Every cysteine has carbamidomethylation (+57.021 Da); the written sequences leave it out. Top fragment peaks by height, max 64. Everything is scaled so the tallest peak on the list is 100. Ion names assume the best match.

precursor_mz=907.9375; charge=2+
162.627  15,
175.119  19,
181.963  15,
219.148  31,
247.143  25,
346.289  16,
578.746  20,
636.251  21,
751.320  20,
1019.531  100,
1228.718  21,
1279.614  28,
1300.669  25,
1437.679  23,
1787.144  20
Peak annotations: 175.119 (y(1)+ +R); 1019.531 (y(9)+); 1279.614 (y(11)+ +ME); 1437.679 (y(13)+ +SA); 247.143 (b(2)+ +VF); 219.148 (a(2)+)
Ranked matches: {"VFMSAMEPYMLSVGPR": "90%"}
Modifications: none | Share of listed intensity explained: 57% | Cleavages seen: 5 of 15 | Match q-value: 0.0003 | Source protein: Integral membrane bound transporter domain-containing protein (TGGT1_284780, S7W2W0) | Neutral mass: 1813.860 Da

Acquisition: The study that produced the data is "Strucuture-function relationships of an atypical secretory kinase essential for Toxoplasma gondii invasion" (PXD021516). The material is from Toxoplasma gondii GT1. Cleavage enzyme: trypsin. Which instrument? Q Exactive Plus.